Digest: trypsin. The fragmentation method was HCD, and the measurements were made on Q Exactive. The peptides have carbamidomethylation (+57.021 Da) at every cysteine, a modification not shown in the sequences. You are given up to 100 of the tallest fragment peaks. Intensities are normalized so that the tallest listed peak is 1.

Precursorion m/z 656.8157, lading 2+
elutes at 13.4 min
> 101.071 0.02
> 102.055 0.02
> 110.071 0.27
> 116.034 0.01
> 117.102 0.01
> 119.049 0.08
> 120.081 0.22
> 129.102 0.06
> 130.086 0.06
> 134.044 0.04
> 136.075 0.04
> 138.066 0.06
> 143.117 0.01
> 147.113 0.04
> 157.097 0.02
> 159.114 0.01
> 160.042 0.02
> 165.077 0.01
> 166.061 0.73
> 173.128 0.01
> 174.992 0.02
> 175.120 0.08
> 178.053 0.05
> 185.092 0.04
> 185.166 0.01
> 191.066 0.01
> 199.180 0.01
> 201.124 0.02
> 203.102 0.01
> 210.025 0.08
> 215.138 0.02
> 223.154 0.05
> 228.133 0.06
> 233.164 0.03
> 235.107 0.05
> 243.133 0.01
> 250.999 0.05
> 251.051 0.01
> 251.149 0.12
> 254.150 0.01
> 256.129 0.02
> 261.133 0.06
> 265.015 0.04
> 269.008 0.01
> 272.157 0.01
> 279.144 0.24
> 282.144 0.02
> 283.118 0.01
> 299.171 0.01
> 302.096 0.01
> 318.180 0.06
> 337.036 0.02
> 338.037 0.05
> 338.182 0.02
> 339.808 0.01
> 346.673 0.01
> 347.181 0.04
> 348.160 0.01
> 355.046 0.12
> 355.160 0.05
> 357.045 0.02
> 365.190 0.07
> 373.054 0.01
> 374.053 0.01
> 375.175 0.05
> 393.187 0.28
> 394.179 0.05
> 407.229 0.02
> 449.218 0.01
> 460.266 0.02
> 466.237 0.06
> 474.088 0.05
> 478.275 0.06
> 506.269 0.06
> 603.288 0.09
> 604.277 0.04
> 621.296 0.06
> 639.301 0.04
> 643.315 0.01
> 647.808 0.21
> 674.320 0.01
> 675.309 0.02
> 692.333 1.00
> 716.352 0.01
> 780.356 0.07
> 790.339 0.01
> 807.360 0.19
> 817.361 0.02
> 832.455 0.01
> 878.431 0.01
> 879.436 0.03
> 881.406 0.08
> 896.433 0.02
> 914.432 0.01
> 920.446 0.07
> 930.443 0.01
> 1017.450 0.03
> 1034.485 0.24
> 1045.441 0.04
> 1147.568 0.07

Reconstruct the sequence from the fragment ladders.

Neutral precursor mass: 1311.617 Da, from m/z 656.8157 at charge 2+.

The y series is read from the C-terminus and starts from water plus a proton (19.018):
y1 175.120: +156.102 = R
y2 338.182: +163.062 = Y
y3 466.237: +128.055 = Q
y5 692.333: +226.096 = a mass that would fit E + P
y6 807.360: +115.027 = D
y7 920.446: +113.086 = L/I
y8 1034.485: +114.039 = N
y9 1147.568: +113.083 = L/I
Beyond the last y ion, up to the whole peptide (MH+): 165.06 = H with the terminal +27.99

b ladder, read from the N-terminal end, beginning with a proton (1.007):
b1 166.061: +165.054 = H with the terminal +27.99
b2 279.144: +113.083 = L/I
b3 393.187: +114.043 = N
b4 506.269: +113.082 = L/I
b5 621.296: +115.027 = D

So far the sequence reads (+27.99)-HLNLD<gap 226.096>QYR, with masses in place of the unread parts. I and L are not distinguished.

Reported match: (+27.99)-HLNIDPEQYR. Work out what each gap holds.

The gap of 226.096 is PE, calculated 226.095.
Peptide mass: 1311.621 Da (calculated).

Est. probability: 90%
Assigned peaks: 175.12 y1 +R, 338.18 y2 +Y, 466.24 y3 +Q, 692.33 y5 +PE, 346.67 y5^2, 807.36 y6 +D, 920.45 y7 +I, 1034.49 y8 +N, 1147.57 y9 +L, 166.06 b1 +(+27.99)-H, 279.14 b2 +L, 393.19 b3 +N, 506.27 b4 +I, 621.30 b5 +D, 449.22 y3-NH3, 674.32 y5-H2O, 675.31 y5-NH3, 790.34 y6-NH3, 1017.45 y8-NH3, 261.13 b2-H2O, 375.18 b3-H2O, 603.29 b5-H2O, 138.07 a1, 251.15 a2, 365.19 a3, 478.28 a4, 647.81 precursor-H2O^2, 228.13 internal LN, 355.16 internal PEQ, 101.07 immonium Q, 102.06 immonium E, 110.07 immonium H, 136.08 immonium Y